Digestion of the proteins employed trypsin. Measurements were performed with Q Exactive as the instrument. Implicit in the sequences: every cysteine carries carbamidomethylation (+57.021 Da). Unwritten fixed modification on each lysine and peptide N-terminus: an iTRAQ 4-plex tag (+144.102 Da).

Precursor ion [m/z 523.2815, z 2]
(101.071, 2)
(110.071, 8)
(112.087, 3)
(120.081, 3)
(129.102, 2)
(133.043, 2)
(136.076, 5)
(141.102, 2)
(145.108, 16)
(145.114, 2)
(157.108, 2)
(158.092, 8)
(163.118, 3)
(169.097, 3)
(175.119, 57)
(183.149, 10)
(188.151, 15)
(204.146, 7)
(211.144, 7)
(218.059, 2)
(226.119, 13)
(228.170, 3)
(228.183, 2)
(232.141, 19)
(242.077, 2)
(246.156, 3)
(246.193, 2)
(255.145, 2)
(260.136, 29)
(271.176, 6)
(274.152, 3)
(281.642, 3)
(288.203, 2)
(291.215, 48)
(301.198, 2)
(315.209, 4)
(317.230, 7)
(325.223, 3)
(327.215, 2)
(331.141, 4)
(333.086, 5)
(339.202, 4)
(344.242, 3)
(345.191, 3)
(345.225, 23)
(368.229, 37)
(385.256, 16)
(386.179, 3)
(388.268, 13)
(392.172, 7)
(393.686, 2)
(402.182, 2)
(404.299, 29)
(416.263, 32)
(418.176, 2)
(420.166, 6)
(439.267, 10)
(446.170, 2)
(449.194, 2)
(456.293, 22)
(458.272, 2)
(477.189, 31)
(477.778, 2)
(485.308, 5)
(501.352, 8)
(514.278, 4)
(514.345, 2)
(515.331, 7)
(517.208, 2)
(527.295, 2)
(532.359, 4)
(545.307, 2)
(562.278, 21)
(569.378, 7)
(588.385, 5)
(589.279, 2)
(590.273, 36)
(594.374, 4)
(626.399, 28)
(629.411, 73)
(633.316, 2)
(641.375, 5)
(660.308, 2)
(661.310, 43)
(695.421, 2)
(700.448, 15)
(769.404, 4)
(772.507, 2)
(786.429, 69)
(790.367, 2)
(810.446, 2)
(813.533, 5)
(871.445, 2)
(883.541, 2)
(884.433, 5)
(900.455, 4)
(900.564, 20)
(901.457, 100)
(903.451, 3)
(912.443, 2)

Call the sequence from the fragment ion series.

Taking the precursor at m/z 523.2815 with its charge of 2+, we get a neutral mass of 1044.548 Da.

y ions read from the C-terminal end; the starting point is water plus a proton (19.018):
y1 175.119: +156.101 = R
y2 288.203: +113.084 = L/I
y3 385.256: +97.053 = P
y4 456.293: +71.037 = A
y5 569.378: +113.085 = L/I
y6 626.399: +57.021 = G
y7 786.429: +160.030 = C(+57.02)
From the final y ion to the full peptide (MH+): 259.13 = D with the terminal +144.10

b ladder, starting at 1.007 for a proton, read from the N-terminus:
b1 260.136: +259.129 = D with the terminal +144.10
b2 420.166: +160.030 = C(+57.02)
b3 477.189: +57.023 = G
b4 590.273: +113.084 = L/I
b5 661.310: +71.037 = A
b7 871.445: +210.135 = maybe L/I + P; order not shown
Gap between the last b ion and the whole peptide (MH+, less water): 156.10 = R

The peptide comes out as DCGIAPLR, calculated mass 1044.551 Da. The steps do not tell L from I, so the letters chosen there are not shown by the ladders.

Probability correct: 0.99
Peak assignments: {"R-NH3 immonium": 112.087, "C(cam) immonium": 133.043, "int AP-CO": 141.102, "cleaved tag": 145.108, "y1-H2O": 157.108, "y1-NH3": 158.092, "int AP": 169.097, "y1": 175.119, "int PL-CO": 183.149, "int PL": 211.144, "int CG": 218.059, "a1": 232.141, "b1": 260.136, "y2-NH3": 271.176, "y2": 288.203, "int CGI": 331.141, "int GIAP": 339.202, "y3-NH3": 368.229, "y3": 385.256, "a2": 392.172, "int CGIA": 402.182, "b2": 420.166, "y4-NH3": 439.267, "a3": 449.194, "y4": 456.293, "b3": 477.189, "precursor-H2O++": 514.278, "a4": 562.278, "y5": 569.378, "b4": 590.273, "y6": 626.399, "a5": 633.316, "b5": 661.310, "y7-NH3": 769.404, "y7": 786.429, "b7": 871.445}